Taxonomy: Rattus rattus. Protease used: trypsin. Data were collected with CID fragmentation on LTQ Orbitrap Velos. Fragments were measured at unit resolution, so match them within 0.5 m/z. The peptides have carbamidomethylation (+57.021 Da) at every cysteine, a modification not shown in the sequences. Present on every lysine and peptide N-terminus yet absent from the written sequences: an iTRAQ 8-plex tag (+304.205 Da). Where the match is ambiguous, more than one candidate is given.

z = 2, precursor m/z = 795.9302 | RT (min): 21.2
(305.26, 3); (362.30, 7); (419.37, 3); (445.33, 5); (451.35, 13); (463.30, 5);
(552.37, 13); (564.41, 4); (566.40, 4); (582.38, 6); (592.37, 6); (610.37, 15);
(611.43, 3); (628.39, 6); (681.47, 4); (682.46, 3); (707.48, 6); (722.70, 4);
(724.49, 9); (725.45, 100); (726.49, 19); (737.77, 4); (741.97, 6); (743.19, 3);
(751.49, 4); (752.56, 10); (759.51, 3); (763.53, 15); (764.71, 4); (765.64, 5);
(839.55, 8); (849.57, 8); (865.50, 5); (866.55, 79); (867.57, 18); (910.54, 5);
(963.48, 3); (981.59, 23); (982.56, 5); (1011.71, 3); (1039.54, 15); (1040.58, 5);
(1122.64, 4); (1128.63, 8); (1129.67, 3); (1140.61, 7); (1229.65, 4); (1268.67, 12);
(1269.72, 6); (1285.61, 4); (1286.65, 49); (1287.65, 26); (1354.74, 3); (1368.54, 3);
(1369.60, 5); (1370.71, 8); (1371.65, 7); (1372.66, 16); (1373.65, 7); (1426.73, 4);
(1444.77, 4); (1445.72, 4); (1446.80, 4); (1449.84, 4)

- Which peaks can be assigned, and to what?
  451.35  y1 +K
552.37  y2 +T
681.47  y3 +E
752.56  y4 +A
866.55  y5 +N
981.59  y6 +D
1128.63  y7 +F
1229.65  y8 +T
362.30  b1 +G
463.30  b2 +T
610.37  b3 +F
725.45  b4 +D
839.55  b5 +N
910.54  b6 +A
1039.54  b7 +E
1140.61  b8 +T
849.57  y5-NH3
963.48  y6-H2O
445.33  b2-H2O
592.37  b3-H2O
707.48  b4-H2O
1122.64  b8-H2O
582.38  a3
611.43  b3 M+1
726.49  b4 M+1
867.57  y5 M+1
982.56  y6 M+1
1040.58  b7 M+1
1129.67  y7 M+1

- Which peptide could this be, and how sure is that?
  GTFDNAETK
Chance of being right: 0.99